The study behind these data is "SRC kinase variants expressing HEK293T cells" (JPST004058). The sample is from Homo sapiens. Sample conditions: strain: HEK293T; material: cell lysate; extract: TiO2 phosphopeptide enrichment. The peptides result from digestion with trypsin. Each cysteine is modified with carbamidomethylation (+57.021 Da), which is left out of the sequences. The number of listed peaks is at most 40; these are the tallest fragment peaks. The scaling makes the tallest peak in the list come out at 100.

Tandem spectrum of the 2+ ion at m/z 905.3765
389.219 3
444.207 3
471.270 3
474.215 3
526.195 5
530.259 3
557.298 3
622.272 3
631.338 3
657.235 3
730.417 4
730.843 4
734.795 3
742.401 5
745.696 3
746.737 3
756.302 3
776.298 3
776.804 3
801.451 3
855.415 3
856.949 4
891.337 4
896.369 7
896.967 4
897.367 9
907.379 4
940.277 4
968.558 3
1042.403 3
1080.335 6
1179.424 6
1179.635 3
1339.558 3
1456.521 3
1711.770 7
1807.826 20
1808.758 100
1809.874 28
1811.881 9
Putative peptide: MCIPPS(ph)Y(ph)ADLGKAAR
Posterior probability: 0.60
Competing matches: nothing close
Neutral mass: 1808.738 Da
Interpreted peaks: y7 = 730.417 | y8 = 801.451 | prec-H2O²⁺ = 896.369 | b8 = 1080.335